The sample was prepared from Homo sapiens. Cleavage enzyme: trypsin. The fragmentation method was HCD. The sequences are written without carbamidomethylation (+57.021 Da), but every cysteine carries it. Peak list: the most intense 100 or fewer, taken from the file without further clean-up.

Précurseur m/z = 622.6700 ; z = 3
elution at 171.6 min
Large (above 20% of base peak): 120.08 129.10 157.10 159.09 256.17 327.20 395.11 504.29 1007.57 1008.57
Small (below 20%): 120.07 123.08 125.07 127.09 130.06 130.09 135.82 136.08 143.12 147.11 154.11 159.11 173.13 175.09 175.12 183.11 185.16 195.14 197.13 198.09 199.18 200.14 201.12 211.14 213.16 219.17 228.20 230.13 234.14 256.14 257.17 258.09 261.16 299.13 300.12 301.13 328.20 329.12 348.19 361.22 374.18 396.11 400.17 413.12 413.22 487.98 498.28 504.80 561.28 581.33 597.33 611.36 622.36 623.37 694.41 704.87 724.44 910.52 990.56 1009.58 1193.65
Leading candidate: (carb)-LVAMGSAWPWLLHSVR
Chance of being right: 90%
Other contenders: none
Modified residues: carbamylation on the N-terminus
Formula: C87H132N24O20S
Bonds covered: 12 of 15
Observed mass: 1864.988 Da
Stretches of unproven order: G5-A7, S14-V15
Annotated peaks: 129.10 is a(1) | 157.10 is b(1) | 159.09 is imm(W) | 175.12 is y(1) | 256.17 is b(2) | 257.17 is b(2) iso1 | 327.20 is b(3) | 328.20 is b(3) iso1 | 361.22 is y(3) | 498.28 is y(4) | 504.29 is y(8)++ | 504.80 is y(8)++ iso1 | 597.33 is y(9)++ | 611.36 is y(5) | 704.87 is y(12)++ | 724.44 is y(6) | 910.52 is y(7) | 990.56 is y(8)-NH3 | 1007.57 is y(8) | 1008.57 is y(8) iso1 | 1009.58 is y(8) iso2 | 1193.65 is y(9)